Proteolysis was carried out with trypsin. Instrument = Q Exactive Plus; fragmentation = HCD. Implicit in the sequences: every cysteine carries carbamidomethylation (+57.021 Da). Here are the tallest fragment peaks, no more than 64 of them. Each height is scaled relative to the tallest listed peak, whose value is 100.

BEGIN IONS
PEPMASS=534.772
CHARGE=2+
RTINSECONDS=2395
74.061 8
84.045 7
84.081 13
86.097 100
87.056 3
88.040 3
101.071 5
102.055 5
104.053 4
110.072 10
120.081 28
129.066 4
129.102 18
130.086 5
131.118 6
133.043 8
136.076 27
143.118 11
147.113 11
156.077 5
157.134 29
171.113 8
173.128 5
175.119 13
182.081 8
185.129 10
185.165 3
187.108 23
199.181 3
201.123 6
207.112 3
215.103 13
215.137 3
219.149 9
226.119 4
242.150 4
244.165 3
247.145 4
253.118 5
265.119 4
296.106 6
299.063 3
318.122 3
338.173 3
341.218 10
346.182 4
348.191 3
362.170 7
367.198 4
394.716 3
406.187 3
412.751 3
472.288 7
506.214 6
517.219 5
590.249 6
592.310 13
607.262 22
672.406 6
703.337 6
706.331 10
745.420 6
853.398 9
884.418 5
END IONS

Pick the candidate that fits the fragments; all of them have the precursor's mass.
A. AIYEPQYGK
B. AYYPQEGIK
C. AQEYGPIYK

Answer: A, AIYEPQYGK. Ion matches (b and y): 6 for A, 1 for B and 1 for C.

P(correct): 0.99
Fragment assignments: 84.045: imm. E-H2O; 84.081: imm. K-NH3; 86.097: imm. L/I; 101.071: imm. Q; 102.055: imm. E; 129.102: y1-H2O; 130.086: y1-NH3; 136.076: imm. Y; 147.113: y1; 157.134: a2; 185.129: b2; 187.108: y2-NH3; 348.191: b3; 367.198: y3; 592.310: y5; 703.337: y6-H2O; 884.418: y7
Apparently also in the isolation window: DVFVTCGGGR, 2+, precursor 534.25. Ions: 175.119: y1; 215.103: b2; 346.182: y4; 362.170: b3; 506.214: y5; 607.262: y6; 706.331: y7; 853.398: y8